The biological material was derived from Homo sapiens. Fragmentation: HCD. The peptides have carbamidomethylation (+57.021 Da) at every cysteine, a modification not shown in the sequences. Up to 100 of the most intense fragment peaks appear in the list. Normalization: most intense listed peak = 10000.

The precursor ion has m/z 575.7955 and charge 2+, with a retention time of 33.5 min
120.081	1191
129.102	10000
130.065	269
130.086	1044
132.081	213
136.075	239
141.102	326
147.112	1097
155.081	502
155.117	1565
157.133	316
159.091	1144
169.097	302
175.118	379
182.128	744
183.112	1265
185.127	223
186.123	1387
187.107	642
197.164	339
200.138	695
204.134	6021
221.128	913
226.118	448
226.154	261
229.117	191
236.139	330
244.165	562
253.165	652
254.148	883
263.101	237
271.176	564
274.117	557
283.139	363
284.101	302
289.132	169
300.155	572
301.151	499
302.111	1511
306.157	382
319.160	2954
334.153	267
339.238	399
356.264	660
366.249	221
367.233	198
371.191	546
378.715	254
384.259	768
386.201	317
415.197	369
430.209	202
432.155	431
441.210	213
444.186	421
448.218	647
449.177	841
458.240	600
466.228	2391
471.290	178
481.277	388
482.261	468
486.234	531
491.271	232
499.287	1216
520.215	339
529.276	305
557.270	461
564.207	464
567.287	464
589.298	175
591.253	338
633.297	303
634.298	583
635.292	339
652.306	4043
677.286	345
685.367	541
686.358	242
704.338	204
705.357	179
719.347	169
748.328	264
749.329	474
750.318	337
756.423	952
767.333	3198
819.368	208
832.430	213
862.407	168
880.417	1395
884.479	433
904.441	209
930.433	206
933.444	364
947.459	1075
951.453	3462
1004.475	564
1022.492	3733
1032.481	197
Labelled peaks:
147.112,y1
204.134,y2
319.160,y3
466.228,y4
652.306,y5
767.333,y6
880.417,y7
951.453,y8
1022.492,y9
200.138,b2
271.176,b3
384.259,b4
499.287,b5
685.367,b6
832.430,b7
947.459,b8
1004.475,b9
129.102,y1-H2O
130.086,y1-NH3
186.123,y2-H2O
187.107,y2-NH3
301.151,y3-H2O
448.218,y4-H2O
634.298,y5-H2O
749.329,y6-H2O
862.407,y7-H2O
933.444,y8-H2O
182.128,b2-H2O
183.112,b2-NH3
253.165,b3-H2O
254.148,b3-NH3
366.249,b4-H2O
367.233,b4-NH3
481.277,b5-H2O
482.261,b5-NH3
930.433,b8-NH3
356.264,a4
471.290,a5
567.287,parent-NH3^2
157.133,int. AI-CO
185.127,int. AI
229.117,int. ID
263.101,int. FD
274.117,int. DW-CO
300.155,int. AID
302.111,int. DW
306.157,int. WF-CO
334.153,int. WF
371.191,int. AAID
415.197,int. IDW
449.177,int. DWF
486.234,int. AIDW
564.207,int. DWFD
120.081,imm(F)
159.091,imm(W)
Best match: KAAIDWFDGK, probability 0.99
Mods: none; Molecular formula: C54H79N13O15; Explained intensity: 80%; Backbone bonds with an ion: 9 of 9; Residues the ladder does not order: none